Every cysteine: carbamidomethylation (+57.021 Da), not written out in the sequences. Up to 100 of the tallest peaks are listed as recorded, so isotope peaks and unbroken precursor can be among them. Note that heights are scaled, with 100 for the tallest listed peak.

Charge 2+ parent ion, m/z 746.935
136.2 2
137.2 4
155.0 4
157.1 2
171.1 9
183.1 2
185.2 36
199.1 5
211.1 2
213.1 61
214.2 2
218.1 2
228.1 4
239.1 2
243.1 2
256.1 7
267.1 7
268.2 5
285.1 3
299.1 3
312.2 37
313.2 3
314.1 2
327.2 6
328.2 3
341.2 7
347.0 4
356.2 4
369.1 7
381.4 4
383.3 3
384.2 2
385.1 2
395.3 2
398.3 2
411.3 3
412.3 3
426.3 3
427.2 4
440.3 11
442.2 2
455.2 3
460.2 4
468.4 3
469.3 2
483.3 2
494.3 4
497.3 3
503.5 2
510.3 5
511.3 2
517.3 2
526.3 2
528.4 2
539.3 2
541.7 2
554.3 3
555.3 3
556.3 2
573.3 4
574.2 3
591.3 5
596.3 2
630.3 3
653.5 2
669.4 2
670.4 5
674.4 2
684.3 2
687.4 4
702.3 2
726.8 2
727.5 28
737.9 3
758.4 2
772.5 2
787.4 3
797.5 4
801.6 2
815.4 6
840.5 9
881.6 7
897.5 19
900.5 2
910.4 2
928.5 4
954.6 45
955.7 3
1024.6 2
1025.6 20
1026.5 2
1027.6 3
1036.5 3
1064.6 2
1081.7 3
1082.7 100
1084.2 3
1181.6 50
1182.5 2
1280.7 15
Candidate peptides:
  VLVVGAGGIGCELLK(+8.01) | 0.99
Modified residues: a heavy SILAC label on K15
Calculated mass: 1491.8574 Da
Share of listed intensity explained: 66%
Bonds covered: 11 of 14
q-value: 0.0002
Protein match: SUMO-activating enzyme subunit 2 (UBA2, Q9UBT2)
Position in protein: 20-34
Species: Homo sapiens
Precursor neutral mass: 1491.855 Da
Assignments: [(137.2, "y1-H2O"), (185.2, "a2"), (213.1, "b2"), (312.2, "b3"), (381.4, "y3"), (383.3, "a4"), (411.3, "b4"), (440.3, "a5 or y8-H2O²⁺"), (468.4, "b5"), (510.3, "y4"), (539.3, "b6"), (653.5, "b8"), (670.4, "y5"), (727.5, "y6"), (840.5, "y7"), (897.5, "y8"), (954.6, "y9"), (955.7, "y9 isotope"), (1025.6, "y10"), (1026.5, "y10 isotope"), (1064.6, "y11-H2O"), (1082.7, "y11"), (1181.6, "y12"), (1182.5, "y12 isotope"), (1280.7, "y13")]

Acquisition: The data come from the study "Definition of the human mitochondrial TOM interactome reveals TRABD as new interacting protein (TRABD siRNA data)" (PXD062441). The material is from Homo sapiens. Sample conditions: strain: HEK293 Flp-In T-REx; material: whole cell lysate; medium: SILAC DMEM high glucose with 10% dialyzed FBS; time: 72 h after siRNA transfection; silac mix: TRABD siRNA versus non-targeting siRNA. Proteins were cut into peptides with trypsin. Instrument: Orbitrap Ascend, HCD. Fragment masses are of low resolution, good to about 0.5 m/z.